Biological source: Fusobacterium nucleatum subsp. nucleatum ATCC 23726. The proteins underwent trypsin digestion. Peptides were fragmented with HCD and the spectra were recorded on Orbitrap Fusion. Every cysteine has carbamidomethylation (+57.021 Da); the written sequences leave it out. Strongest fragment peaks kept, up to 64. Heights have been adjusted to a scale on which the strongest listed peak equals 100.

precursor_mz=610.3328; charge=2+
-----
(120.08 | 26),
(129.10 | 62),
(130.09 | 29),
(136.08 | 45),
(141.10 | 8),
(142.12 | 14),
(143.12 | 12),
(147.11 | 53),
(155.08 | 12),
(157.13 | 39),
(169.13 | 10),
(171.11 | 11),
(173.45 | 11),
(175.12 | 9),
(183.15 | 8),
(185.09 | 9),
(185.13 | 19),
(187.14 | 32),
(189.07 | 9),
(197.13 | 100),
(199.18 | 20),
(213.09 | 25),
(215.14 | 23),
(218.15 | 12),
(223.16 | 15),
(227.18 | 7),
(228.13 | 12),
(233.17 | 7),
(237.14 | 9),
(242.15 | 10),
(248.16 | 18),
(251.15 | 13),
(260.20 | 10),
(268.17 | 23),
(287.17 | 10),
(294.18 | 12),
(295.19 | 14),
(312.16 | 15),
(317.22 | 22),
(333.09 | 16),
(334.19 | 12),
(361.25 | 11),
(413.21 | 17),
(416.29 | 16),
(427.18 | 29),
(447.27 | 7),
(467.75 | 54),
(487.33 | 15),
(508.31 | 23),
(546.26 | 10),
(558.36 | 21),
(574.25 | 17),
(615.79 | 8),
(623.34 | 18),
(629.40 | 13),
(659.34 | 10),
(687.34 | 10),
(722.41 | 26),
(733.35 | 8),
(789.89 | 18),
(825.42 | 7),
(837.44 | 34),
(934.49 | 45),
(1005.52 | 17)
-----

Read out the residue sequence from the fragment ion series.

Given a precursor m/z of 610.3328 and a charge of 2+, the neutral mass equals 1218.651 Da.

y ladder (C-terminus first), start = water + proton (19.018):
y1 147.11: +128.09 = K
y2 248.16: +101.05 = T
y3 361.25: +113.09 = L/I
y4 508.31: +147.06 = F
y5 623.34: +115.03 = D
y6 722.41: +99.07 = V
y7 837.44: +115.03 = D
y8 934.49: +97.05 = P
y9 1005.52: +71.03 = A
Gap between the last y ion and the whole peptide (MH+): 214.14 = maybe L/I + T; order not shown

What the steps support is <gap 214.14>APDVDFLTK; they leave the rest open. Leu and Ile weigh the same, so both are written L.

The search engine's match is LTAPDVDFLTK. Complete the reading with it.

214.14: LT, 214.132 by calculation
The peptide's calculated mass is 1218.650 Da.

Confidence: 99%
Peak identities:
m/z 197.13: b2-H2O
m/z 129.10: y1-H2O
m/z 467.75: y8^2+
m/z 147.11: y1
m/z 934.49: y8
m/z 837.44: y7
m/z 187.14: a2
m/z 427.18: PDVD internal
m/z 130.09: y1-NH3
m/z 722.41: y6
m/z 120.08: immonium F
m/z 213.09: PD internal
m/z 508.31: y4
m/z 268.17: b3-H2O
m/z 215.14: b2
m/z 623.34: y5
m/z 248.16: y2
m/z 574.25: PDVDF internal
m/z 1005.52: y9
m/z 312.16: PDV internal
m/z 361.25: y3
m/z 687.34: PDVDFL internal
m/z 185.09: PD-CO internal
Likely interfering peptide: ILQMHANNREEIEHVYCGDIAAAVGLK [z=5] - b2 227.18, y2 260.20, y3 317.22, y4 416.29, y5 487.33, y6 558.36, y7 629.40